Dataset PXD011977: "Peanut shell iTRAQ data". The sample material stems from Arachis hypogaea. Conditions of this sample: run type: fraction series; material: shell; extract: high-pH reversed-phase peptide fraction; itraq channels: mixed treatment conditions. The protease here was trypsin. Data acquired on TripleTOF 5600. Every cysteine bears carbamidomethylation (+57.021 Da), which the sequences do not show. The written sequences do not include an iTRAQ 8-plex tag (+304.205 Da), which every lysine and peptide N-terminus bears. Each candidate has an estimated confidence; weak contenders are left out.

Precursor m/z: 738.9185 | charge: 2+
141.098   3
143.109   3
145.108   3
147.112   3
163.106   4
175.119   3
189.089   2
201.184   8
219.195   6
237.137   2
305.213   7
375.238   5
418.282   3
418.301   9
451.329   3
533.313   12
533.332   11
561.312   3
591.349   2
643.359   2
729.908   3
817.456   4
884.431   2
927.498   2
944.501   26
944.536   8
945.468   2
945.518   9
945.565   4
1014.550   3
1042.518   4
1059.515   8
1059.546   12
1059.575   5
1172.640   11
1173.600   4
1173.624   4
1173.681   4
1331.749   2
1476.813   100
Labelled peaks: 175.119 [y1 +R] | 375.238 [y3 +IS] | 944.501 [y10] | 1059.546 [y11 +N(+0.98)] | 418.301 [b1 +L] | 533.332 [b2 +N(+0.98)] | 817.456 [b6] | 927.498 [y10-NH3] | 1042.518 [y11-NH3] | 729.908 [parent-H2O 2+] | 305.213 [intact tag]
What it could be:
* LN(+0.98)GGAVVGEISR	40%
* LQNVLSVDER	10%
* anything else	50%
The evidence is split between these peptides.